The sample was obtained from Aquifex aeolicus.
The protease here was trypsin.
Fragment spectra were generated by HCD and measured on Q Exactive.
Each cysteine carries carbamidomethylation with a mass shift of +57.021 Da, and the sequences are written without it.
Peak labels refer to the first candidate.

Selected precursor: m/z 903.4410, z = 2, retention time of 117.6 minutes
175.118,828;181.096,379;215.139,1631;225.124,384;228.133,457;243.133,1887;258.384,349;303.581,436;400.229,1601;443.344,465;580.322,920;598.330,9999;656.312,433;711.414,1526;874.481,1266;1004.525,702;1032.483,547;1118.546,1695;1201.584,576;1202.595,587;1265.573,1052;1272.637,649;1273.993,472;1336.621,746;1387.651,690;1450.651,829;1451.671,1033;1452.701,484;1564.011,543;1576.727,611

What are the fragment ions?
175.118  y1 +R
400.229  y3 +PQ
598.330  y5 +PT
711.414  y6 +I
874.481  y7 +Y
1118.546  y9 +DE
1265.573  y10 +M(ox)
1336.621  y11 +A
1450.651  y12 +N
243.133  b2 +EL
580.322  y5-H2O
1201.584  y10-CH4SO
225.124  b2-H2O
215.139  a2
228.133  internal LN
1202.595  y10-CH4SO M+1

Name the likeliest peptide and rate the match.
ELLNAM(ox)DEYIPTPQR [almost certain, 99%]

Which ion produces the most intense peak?
At m/z 598.330 the ion is y5, which denotes the last 5 residues (PTPQR), charge 1+.